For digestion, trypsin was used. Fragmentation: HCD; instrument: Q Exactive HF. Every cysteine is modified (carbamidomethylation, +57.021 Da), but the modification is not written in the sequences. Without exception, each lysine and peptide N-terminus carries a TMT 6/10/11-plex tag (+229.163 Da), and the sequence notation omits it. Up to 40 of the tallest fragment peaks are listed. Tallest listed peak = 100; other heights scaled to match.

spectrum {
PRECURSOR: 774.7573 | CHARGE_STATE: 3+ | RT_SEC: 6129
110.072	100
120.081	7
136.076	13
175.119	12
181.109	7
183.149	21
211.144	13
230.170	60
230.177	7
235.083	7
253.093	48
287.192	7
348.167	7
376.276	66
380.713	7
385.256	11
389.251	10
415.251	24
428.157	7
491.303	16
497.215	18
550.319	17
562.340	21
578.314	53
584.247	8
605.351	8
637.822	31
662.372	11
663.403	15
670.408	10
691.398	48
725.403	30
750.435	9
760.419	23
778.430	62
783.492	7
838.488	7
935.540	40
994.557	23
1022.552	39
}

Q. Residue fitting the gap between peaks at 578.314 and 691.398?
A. It works out to 113.084, which fits leucine or isoleucine (L/I) (residue mass 113.084).

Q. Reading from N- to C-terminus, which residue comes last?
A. K = lysine.

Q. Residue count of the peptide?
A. 16 residues long.

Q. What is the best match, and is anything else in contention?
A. GQYISPFHDIPIYADK (0.99)

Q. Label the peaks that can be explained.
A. 110.07 = Imm-H; 376.28 = y1; 778.43 = b5; 230.17 = whole tag; 578.31 = b3; 253.09 = int. HD; 691.40 = b4; 935.54 = y6; 1022.55 = b7; 637.82 = b9^2+; 725.40 = y4; 415.25 = b2; 760.42 = b5-18; 994.56 = a7; 183.15 = int. IP-28; 562.34 = y3; 497.22 = int. PFHD; 550.32 = a3; 491.30 = y2; 663.40 = a4; 136.08 = Imm-Y; 211.14 = int. IP; 750.44 = a5; 287.19 = b1; 838.49 = y5; 120.08 = Imm-F

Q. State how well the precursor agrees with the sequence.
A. A theoretical m/z of 774.7560 puts the error at +1.7 ppm.

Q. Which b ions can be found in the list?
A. b1, b2, b3, b4, b5, b7 and b9.

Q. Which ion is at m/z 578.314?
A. The m/z 578.314 peak is b3, meaning the first 3 residues (GQY), charge 1+.

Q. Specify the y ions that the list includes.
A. y1, y2, y3, y4, y5 and y6.